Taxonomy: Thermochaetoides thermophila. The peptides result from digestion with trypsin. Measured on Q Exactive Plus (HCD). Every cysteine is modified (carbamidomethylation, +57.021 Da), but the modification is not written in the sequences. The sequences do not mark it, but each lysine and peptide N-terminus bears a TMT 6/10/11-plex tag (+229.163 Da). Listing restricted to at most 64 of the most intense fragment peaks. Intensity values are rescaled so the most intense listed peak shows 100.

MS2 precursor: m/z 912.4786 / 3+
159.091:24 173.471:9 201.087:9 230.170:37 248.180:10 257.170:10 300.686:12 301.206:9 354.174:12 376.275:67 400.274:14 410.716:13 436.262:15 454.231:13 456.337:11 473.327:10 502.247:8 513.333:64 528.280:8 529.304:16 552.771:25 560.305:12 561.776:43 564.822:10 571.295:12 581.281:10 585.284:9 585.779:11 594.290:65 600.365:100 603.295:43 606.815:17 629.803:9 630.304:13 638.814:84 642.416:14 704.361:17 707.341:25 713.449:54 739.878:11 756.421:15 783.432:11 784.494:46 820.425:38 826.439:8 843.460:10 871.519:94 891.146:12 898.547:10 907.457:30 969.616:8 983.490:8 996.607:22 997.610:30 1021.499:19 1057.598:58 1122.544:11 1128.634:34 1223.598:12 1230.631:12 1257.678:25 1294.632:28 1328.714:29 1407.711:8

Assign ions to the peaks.
376.275: y1 +K, 513.333: y2 +H, 257.170: y2^2, 600.365: y3 +S, 300.686: y3^2, 713.449: y4 +L, 784.494: y5 +A, 871.519: y6 +S, 436.262: y6^2, 1057.598: y7 +W, 529.304: y7^2, 1128.634: y8 +A, 564.822: y8^2, 1257.678: y9 +E, 1328.714: y10 +A, 301.206: b1 +A, 400.274: b2 +V, 560.305: b3 +C, 707.341: b4 +M[Oxidation], 820.425: b5 +L, 907.457: b6 +S, 1021.499: b7 +N, 1122.544: b8 +T, 1223.598: b9 +T, 1294.632: b10 +A, 1407.711: b11 +I, 756.421: b5-CH4SO, 843.460: b6-CH4SO, 1230.631: b10-CH4SO, 891.146: prec-CH4SO^3, 201.087: int AE, 159.091: W immonium, 230.170: tag ion

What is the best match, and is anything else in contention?
1. AVCM[Oxidation]LSNTTAIAEAWSALSHK | 99%

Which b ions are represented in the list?
b1, b2, b3, b4, b5, b6, b7, b8, b9, b10 and b11.

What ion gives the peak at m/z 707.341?
Assignment for m/z 707.341: b4, i.e. the first 4 residues (AVCM), charge 1+.

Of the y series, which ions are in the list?
y1, y2, y3, y4, y5, y6, y7, y8, y9 and y10.

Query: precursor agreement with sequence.
Since the calculated m/z is 912.4802, the error works out to -1.8 ppm.